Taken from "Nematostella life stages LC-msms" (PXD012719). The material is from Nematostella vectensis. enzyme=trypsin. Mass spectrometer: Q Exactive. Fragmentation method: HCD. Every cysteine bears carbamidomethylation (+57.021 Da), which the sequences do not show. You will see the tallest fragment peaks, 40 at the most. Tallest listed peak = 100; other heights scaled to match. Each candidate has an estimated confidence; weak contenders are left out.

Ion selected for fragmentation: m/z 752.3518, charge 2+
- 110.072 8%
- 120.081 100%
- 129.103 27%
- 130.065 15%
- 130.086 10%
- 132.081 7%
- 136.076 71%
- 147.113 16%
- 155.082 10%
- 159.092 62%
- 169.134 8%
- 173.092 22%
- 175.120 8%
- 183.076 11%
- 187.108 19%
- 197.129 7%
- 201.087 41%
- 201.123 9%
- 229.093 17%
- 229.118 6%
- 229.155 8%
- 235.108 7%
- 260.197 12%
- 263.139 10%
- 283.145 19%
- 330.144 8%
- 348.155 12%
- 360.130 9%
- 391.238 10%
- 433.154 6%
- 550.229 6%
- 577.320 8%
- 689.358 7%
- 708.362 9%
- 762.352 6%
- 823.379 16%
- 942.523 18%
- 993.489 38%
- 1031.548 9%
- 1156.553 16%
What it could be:
1. EAFYGIDMWMLK [confident]
Modified residues: none; Formula: C71H102N14O18S2; Calculated mass: 1502.6938 Da; Backbone bonds with an ion: 9 of 11; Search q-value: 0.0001; Protein: Vacuolar protein-sorting-associated protein 25 (NEMVEDRAFT_v1g161954, A7RRM9); Measured neutral mass: 1502.689 Da; Order not fixed by the main ion series: E1-A2, G5-I6
Identified fragments: 120.081: immonium F, 136.076: immonium Y, 159.092: immonium W, 201.087: b2, 993.489: y8, 129.103: y1-H2O, 173.092: a2, 147.113: y1, 823.379: y6, 1156.553: y9, 348.155: b3, 260.197: y2, 183.076: b2-H2O, 391.238: y3, 130.086: y1-NH3, 201.123: int(ID-CO), 708.362: y5, 577.320: y4, 330.144: b3-H2O, 550.229: b5-H2O, 229.118: int(ID), 433.154: int(DMW)